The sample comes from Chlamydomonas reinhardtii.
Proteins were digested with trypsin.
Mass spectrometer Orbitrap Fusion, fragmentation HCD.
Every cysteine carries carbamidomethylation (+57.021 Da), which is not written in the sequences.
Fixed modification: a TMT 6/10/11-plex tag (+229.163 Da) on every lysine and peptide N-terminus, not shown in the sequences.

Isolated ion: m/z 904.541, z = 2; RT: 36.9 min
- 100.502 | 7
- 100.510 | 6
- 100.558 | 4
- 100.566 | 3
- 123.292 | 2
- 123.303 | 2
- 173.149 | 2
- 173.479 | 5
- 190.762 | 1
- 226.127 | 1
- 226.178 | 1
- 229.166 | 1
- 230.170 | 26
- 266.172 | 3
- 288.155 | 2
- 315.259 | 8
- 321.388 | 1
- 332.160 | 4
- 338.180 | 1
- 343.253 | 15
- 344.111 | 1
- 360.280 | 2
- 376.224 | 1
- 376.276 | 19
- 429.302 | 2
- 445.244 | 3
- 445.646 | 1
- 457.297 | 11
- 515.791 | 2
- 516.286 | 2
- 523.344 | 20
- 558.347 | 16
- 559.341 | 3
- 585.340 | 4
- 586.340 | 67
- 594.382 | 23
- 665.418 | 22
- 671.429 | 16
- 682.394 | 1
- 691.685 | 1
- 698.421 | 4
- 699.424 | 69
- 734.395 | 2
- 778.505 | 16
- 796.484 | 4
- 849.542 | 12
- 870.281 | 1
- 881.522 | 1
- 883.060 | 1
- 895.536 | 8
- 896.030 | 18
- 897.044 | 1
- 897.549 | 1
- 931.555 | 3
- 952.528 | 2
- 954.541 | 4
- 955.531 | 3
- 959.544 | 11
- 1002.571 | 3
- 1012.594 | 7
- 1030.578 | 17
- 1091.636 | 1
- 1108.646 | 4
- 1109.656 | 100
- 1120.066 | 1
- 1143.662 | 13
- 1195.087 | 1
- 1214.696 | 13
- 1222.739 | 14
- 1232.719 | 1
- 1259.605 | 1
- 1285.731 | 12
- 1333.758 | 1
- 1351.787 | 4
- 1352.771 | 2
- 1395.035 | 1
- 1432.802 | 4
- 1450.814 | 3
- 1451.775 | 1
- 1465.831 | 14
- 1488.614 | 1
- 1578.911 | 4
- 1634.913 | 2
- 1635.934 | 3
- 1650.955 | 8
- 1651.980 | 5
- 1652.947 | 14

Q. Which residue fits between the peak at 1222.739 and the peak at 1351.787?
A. The difference is 129.048, which corresponds to glutamate (E), residue mass 129.043.

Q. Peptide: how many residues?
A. It has 12 residues.

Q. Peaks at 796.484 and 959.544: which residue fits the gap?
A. The gap amounts to 163.060; the matching residue is tyrosine (Y) at residue mass 163.063.

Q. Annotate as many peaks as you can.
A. 376.276 -> y(1) +K | 523.344 -> y(2) +F | 594.382 -> y(3) +A | 665.418 -> y(4) +A | 778.505 -> y(5) +L | 849.542 -> y(6) +A | 1012.594 -> y(7) +Y | 1109.656 -> y(8) +P | 1222.739 -> y(9) +L | 1351.787 -> y(10) +E | 1465.831 -> y(11) +N | 343.253 -> b(1) +L | 457.297 -> b(2) +N | 586.340 -> b(3) +E | 699.424 -> b(4) +L | 796.484 -> b(5) +P | 959.544 -> b(6) +Y | 1030.578 -> b(7) +A | 1143.662 -> b(8) +L | 1214.696 -> b(9) +A | 1285.731 -> b(10) +A | 1432.802 -> b(11) +F | 682.394 -> b(4)-17 | 315.259 -> a(1) | 429.302 -> a(2) | 558.347 -> a(3) | 671.429 -> a(4) | 895.536 -> p-18^2 | 896.030 -> p-17^2 | 332.160 -> internal PYA | 445.244 -> internal LPYA | 230.170 -> whole tag

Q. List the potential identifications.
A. LNELPYALAAFK
Probability correct: 0.99
Lower-ranked matches: n/a

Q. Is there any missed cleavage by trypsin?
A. No missed sites.

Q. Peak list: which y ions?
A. y1, y2, y3, y4, y5, y6, y7, y8, y9, y10 and y11.

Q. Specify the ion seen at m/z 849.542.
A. m/z 849.542 represents y(6), namely the last 6 residues (ALAAFK), charge 1+.